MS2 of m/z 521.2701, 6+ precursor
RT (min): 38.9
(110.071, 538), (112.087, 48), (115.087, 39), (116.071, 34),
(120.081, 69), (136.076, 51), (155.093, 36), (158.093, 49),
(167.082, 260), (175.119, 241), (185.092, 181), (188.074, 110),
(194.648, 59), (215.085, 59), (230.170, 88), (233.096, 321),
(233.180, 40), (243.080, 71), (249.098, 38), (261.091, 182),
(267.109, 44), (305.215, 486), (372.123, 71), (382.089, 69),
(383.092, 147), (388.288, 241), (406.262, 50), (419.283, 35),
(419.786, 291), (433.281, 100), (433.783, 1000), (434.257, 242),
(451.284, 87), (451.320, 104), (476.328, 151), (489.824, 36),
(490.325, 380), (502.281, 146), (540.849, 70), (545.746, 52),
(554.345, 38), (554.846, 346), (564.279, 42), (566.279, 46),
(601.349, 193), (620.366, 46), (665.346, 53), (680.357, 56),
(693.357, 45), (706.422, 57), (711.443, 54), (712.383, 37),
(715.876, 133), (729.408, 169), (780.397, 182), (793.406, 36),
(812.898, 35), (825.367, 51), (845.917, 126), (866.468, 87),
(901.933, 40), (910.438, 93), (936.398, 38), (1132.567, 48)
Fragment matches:
y1 +R: 175.119
y4 +M(ox)LM: 566.279
y5 +V: 665.346
y6 +Q: 793.406
b1 +(tmtpro)-E: 434.257
b2²⁺ +K(tmtpro): 433.783
b3²⁺ +L: 490.325
b4²⁺ +E: 554.846
b5²⁺ +M: 620.366
y1-NH3: 158.093
y4-CH4SO: 502.281
y5-CH4SO: 601.349
y6-CH4SO: 729.408
y7-CH4SO: 866.468
y9-CH4SO: 1132.567
a1: 406.262
imm(H): 110.071
imm(R-NH3): 112.087
tag ion: 305.215
Best hit: (tmtpro)-EK(tmtpro)LEMEMEAARHEHQVM(ox)LMR (confidence 55%); (tmtpro)-EK(tmtpro)LEMEMEAARHEHQVMLM(ox)R (confidence 35%)
The fragments leave the site open.
From protein: Non-POU domain-containing octamer-binding protein (NONO, Q15233); Observed mass: 3121.577 Da

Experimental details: The sample was sourced from Homo sapiens. Sample conditions: strain: LNCaP; material: nuclear lysate. The digestion used trypsin. Instrument and fragmentation method: Orbitrap Exploris 480, HCD.